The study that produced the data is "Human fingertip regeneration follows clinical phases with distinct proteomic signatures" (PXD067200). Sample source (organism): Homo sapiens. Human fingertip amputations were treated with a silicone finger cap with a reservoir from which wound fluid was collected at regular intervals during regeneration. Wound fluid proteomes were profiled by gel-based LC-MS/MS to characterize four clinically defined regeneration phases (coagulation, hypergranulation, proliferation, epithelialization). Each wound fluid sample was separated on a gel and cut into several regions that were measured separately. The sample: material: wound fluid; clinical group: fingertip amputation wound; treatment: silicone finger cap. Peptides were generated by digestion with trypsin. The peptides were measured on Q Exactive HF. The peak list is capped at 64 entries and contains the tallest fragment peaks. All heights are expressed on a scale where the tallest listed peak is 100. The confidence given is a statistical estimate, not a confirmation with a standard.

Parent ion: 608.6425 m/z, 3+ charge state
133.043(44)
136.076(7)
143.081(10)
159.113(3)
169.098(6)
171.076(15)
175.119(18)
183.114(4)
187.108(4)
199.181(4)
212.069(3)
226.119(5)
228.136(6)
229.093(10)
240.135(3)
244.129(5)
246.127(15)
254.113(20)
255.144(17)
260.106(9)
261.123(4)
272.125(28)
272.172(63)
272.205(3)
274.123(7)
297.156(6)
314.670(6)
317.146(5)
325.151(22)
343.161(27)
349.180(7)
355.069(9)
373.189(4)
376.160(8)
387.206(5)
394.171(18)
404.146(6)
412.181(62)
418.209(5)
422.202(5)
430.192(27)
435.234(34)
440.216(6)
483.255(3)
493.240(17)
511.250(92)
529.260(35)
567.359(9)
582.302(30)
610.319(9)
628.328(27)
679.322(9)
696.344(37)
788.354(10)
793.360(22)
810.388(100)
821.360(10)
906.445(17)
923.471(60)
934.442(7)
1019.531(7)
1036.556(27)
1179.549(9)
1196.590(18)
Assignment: (+26)-SGTASVVC(cam)LLNNFYPR
Est. probability: 90%
Modified residues: an acetaldehyde adduct on the N-terminus and carbamidomethylation on C8; Calculated mass: 1822.9036 Da; Share of listed intensity explained: 88%; Observed mass: 1822.906 Da
Annotation:
y6: 810.388
b6-H2O: 511.250
y2: 272.172
b5-H2O: 412.181
y7: 923.471
imm C(cam): 133.043
y5: 696.344
b6: 529.260
y3: 435.234
y4: 582.302
b3: 272.125
b5: 430.192
b7: 628.328
b4: 343.161
y8: 1036.556
y6-NH3: 793.360
b4-H2O: 325.151
b3-H2O: 254.113
y9: 1196.590
y1: 175.119
y7-NH3: 906.445
y2-NH3: 255.144
int. C(cam)L-CO: 246.127
b2: 171.076
int. NN: 229.093
b8: 788.354
a2: 143.081
y9-NH3: 1179.549
y5-NH3: 679.322
b7-H2O: 610.319
int. VC(cam): 260.106
int. NNF: 376.160
imm Y: 136.076
int. C(cam)L: 274.123
y8-NH3: 1019.531
int. SV-H2O: 169.098
int. LN: 228.136
y3-NH3: 418.209
a3: 244.129
int. C(cam)LL: 387.206
int. GTAS: 317.146
int. YP: 261.123
int. VC(cam)L: 373.189
int. SV: 187.108
int. SV-CO: 159.113